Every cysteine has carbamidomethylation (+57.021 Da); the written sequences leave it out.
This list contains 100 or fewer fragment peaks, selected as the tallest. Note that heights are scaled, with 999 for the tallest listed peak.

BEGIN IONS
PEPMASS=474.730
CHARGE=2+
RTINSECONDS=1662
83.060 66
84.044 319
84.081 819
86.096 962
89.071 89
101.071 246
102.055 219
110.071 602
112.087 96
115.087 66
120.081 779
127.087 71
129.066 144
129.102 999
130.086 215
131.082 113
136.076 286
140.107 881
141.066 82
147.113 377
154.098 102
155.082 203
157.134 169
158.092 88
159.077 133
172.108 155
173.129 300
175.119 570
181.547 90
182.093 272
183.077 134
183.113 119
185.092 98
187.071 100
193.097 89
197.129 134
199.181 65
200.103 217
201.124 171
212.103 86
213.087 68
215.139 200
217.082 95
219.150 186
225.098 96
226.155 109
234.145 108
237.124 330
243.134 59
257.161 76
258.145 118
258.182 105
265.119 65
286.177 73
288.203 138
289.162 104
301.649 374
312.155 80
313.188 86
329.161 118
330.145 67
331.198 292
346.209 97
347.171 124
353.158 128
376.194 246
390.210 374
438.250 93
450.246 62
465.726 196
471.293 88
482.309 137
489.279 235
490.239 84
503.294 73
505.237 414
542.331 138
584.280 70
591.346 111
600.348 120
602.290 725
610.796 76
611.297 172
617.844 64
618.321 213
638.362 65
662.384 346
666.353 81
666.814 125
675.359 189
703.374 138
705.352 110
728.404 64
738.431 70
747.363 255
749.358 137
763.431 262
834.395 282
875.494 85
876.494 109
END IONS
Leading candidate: QAFPN[Deamidated]TNR (99%)
PTMs: deamidation on N5
Theoretical neutral mass: 947.4461 Da
Bond coverage: 6 of 7
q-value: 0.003
From protein: Elongation factor 1-gamma (EEF1G, P26641)
Species: Homo sapiens
Ions assigned: 84.044 = imm Q-NH3; 101.071 = a(1); 112.087 = imm R-NH3; 120.081 = imm F; 158.092 = y(1)-NH3; 172.108 = a(2); 175.119 = y(1); 182.093 = b(2)-H2O; 183.077 = b(2)-NH3; 200.103 = b(2); 289.162 = y(2); 301.649 = y(5)++; 329.161 = b(3)-H2O; 330.145 = b(3)-NH3; 347.171 = b(3); 390.210 = y(3); 465.726 = precursor-H2O++; 505.237 = y(4); 584.280 = y(5)-H2O; 602.290 = y(5); 749.358 = y(6)

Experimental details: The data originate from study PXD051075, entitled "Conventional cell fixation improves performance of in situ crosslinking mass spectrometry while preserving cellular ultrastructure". Species listed for the study: Escherichia coli and Homo sapiens. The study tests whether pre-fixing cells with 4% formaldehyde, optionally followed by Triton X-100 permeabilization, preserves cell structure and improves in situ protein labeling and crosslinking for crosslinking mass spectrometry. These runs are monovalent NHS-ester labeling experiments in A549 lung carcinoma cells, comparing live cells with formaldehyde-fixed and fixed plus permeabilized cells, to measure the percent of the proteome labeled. Live, formaldehyde-fixed or fixed+permeabilized A549 cells labeled with 1 mM NHS ester for 30 min, Tris-quenched, formaldehyde reversed by boiling, SP3 cleanup, trypsin digest, C18 ZipTip; nanoLC C18 50 cm, Orbitrap Eclipse DDA stepped HCD. Proteolytic enzyme: trypsin. The peptide ions were fragmented by HCD; the mass spectrometer was Orbitrap Eclipse.